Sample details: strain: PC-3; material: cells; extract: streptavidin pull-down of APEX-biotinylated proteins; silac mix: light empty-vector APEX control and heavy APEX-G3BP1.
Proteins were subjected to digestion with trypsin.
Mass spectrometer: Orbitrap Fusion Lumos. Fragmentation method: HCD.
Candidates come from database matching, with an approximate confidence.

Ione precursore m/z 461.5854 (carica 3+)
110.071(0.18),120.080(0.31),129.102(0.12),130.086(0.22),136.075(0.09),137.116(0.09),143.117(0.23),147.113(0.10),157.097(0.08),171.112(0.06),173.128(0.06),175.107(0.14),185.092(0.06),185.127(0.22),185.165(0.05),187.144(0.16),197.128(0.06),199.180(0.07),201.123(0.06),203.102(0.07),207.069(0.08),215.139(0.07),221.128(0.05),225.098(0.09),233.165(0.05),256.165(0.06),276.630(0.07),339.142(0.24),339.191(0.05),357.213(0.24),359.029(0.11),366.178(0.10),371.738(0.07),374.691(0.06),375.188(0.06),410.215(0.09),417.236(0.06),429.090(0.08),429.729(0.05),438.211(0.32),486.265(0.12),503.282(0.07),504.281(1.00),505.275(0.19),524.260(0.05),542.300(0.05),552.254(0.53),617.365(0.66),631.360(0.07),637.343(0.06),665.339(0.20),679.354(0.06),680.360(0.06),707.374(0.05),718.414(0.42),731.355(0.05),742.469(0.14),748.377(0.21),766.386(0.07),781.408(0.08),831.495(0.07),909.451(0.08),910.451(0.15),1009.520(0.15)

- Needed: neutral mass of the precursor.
  1381.734 Da, obtained as 3 × (m/z − 1.00728).

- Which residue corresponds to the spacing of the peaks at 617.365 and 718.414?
  Difference 101.049, in line with threonine (T) (residue mass 101.048).

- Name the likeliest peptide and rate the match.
  HSNVNLTIFTAR(+10.01)
Confidence: confident

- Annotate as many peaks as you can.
  185.13	y1
256.17	y2
357.21	y3
504.28	y4
617.37	y5
718.41	y6
831.50	y7
225.10	b2
339.14	b3
438.21	b4
552.25	b5
276.63	b5(2+)
665.34	b6
766.39	b7
486.27	y4-18
748.38	b7-18
374.69	b7-18(2+)
375.19	b7-17(2+)
1009.52	b9-17
410.22	a4
524.26	a5
637.34	a6
187.14	LT-28 internal
197.13	LT-18 internal
215.14	LT internal
110.07	immonium H
120.08	immonium F

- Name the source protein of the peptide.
  DNA dC->dU-editing enzyme APOBEC-3D (APOBEC3D, Q96AK3), residues 307 to 318 (shared; other genes: 2).

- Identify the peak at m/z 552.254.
  The signal at m/z 552.254 corresponds to b5, namely the first 5 residues (HSNVN), charge 1+.